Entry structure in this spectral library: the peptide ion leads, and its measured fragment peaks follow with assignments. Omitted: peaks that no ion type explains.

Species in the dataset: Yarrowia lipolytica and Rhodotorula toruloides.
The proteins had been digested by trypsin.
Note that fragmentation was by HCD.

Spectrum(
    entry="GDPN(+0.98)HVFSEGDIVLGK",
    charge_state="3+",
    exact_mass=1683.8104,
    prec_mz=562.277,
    productMz=[110.070, 120.079, 129.101, 145.059, 147.111, 159.111, 173.054, 185.164, 187.106, 204.133, 213.159, 217.080, 317.216, 350.145, 416.285, 449.213, 492.704, 504.926, 529.370, 596.280, 650.847, 683.307, 701.418, 708.359, 747.882, 756.887, 830.459, 917.493, 984.405, 1064.562, 1163.625],
    y=[4, 15, 9, 13, 7, 13, 19, 3, 8, 18, 4, 5, 16, 11, 16, 17, 13, 60, 10, 6, 12, 4, 23, 10, 17, 100, 9, 20, 13, 18, 8],
    ann=["immonium H", "immonium F", "y1-H2O", "a2", "y1", "y3^2", "b2", "int. IV-CO", "y2-NH3", "y2", "int. IV", "int. SE", "y3", "int. PN(+0.98)H", "y4", "int. PN(+0.98)HV", "b9^2", "y14^3", "y5", "int. PN(+0.98)HVF", "y12^2", "int. PN(+0.98)HVFS", "y7", "y13^2", "y14-H2O^2", "y14^2", "y8", "y9", "b9", "y10", "y11"]
)
Chance of being right: 99%